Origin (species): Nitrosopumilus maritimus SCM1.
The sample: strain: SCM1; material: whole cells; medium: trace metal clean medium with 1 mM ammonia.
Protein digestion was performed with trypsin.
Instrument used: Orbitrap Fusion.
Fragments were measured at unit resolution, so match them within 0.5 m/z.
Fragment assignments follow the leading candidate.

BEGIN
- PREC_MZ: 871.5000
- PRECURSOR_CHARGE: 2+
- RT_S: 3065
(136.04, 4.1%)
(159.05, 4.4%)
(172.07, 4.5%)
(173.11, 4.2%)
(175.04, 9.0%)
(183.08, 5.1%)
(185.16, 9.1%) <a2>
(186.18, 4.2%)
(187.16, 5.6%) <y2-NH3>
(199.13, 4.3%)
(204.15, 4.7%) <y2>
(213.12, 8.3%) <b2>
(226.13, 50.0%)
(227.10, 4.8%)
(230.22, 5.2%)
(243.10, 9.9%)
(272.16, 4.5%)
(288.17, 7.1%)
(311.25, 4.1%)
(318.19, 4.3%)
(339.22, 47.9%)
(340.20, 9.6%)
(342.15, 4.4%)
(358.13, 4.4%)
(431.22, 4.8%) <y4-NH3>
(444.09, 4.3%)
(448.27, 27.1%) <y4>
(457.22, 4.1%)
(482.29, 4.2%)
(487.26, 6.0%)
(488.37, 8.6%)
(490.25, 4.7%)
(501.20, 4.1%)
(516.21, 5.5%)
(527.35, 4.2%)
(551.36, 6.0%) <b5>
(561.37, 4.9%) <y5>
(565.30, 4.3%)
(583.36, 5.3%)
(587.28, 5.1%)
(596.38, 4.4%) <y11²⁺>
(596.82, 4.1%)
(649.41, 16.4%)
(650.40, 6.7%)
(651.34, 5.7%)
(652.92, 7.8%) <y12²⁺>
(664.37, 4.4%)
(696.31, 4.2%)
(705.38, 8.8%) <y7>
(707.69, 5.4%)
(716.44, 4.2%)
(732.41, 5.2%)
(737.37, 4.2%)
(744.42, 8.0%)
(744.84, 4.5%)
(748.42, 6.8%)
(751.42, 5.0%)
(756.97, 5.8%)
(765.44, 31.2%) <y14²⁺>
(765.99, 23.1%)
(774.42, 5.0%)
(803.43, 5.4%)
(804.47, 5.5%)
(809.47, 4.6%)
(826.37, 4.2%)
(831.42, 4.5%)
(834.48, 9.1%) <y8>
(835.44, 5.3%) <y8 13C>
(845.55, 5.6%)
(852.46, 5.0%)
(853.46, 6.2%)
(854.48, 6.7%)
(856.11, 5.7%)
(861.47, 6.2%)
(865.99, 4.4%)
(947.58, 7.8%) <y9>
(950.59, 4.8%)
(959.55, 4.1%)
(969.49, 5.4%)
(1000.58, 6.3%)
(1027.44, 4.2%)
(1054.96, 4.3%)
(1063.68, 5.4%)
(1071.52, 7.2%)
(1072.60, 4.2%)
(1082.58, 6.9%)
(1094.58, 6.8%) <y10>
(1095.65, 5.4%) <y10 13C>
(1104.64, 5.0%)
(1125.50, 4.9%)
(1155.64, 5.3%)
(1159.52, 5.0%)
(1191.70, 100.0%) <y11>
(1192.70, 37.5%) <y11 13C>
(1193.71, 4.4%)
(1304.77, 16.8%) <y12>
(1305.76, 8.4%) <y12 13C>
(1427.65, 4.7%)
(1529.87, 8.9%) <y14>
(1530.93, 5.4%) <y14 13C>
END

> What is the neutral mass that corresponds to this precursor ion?
1740.985 Da, i.e. (m/z − 1.00728) × 2.

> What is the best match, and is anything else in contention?
IVPQLPFIESGLPFGK [99%]